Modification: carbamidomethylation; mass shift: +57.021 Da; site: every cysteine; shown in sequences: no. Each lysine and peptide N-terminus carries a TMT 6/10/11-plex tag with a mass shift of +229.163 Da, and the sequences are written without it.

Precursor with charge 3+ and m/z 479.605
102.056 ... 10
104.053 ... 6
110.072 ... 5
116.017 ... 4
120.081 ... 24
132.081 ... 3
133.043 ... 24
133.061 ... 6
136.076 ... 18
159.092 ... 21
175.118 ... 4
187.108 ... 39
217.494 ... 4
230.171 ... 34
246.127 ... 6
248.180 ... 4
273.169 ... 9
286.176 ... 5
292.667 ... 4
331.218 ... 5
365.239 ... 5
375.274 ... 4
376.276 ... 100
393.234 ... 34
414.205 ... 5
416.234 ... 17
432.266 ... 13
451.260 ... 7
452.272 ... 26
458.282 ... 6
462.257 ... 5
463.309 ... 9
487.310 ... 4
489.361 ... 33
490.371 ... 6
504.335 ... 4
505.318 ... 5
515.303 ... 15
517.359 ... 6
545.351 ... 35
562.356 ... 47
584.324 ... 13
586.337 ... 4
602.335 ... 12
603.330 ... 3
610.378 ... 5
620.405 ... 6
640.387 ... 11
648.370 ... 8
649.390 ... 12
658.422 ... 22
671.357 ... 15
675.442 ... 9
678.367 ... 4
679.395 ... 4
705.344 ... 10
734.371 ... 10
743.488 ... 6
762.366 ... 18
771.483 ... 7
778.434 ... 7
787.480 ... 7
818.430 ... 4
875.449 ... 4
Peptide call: ADVSCLWK - 0.99
Modifications: only the fixed ones
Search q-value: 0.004
Measured neutral mass: 1435.793 Da
Order not shown by the fragments: A1-D2
Annotated peaks: 376.276 y1; 562.356 y2; 230.171 whole tag; 133.043 C(cam) immonium; 159.092 W immonium; 762.366 b5; 416.234 b2; 515.303 b3; 584.324 b4-H2O; 602.335 b4; 734.371 a5; 273.169 y2-NH3 2+; 675.442 y3; 875.449 b6; 487.310 a3

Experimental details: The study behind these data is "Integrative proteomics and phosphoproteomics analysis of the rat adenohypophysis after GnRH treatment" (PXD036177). The sample comes from Rattus norvegicus. Experimental condition: material: adenohypophysis; multiplexed conditions: negative control and GnRH (gonadorelin) treated. The proteins underwent trypsin digestion. Measured on Q Exactive HF (HCD).